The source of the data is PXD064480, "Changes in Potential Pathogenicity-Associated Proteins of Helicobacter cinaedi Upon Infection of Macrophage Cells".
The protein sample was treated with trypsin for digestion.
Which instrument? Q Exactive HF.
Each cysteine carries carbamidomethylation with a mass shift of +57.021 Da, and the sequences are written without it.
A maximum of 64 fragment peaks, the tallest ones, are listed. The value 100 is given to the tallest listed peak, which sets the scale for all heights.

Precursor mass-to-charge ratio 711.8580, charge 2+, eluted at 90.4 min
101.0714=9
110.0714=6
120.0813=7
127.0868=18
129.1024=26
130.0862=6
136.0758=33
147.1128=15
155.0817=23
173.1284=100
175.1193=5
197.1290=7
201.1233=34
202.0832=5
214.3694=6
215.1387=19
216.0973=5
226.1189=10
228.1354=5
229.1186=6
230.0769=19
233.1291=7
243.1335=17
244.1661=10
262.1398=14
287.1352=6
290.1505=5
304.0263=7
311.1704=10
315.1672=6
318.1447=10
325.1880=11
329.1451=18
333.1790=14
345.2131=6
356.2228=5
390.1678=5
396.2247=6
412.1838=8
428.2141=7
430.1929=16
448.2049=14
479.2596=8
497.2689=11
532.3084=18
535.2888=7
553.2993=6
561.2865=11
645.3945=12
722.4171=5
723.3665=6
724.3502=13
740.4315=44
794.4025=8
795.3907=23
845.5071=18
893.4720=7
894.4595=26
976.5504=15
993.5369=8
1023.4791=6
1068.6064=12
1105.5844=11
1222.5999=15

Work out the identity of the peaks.
147.1128 = y1 +K; 262.1398 = y2 +N(+0.98); 333.1790 = y3 +A; 448.2049 = y4 +D; 561.2865 = y5 +I; 724.3502 = y6 +Y; 795.3907 = y7 +A; 894.4595 = y8 +V; 993.5369 = y9 +V; 497.2689 = y9 2+; 1222.5999 = y11 +ND; 201.1233 = b2 +TV; 315.1672 = b3 +N; 430.1929 = b4 +D; 129.1024 = y1-H2O; 130.0862 = y1-NH3; 412.1838 = b4-H2O; 173.1284 = a2; 202.0832 = int ND-CO; 229.1186 = int ID; 230.0769 = int ND; 329.1451 = int VND; 428.2141 = int VNDV; 136.0758 = imm Y

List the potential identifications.
#1 TVNDVVAYIDAN(+0.98)K - 99%

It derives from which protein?
Acyl carrier protein (acpP, A0ABN0BBZ6), residues 64 to 76.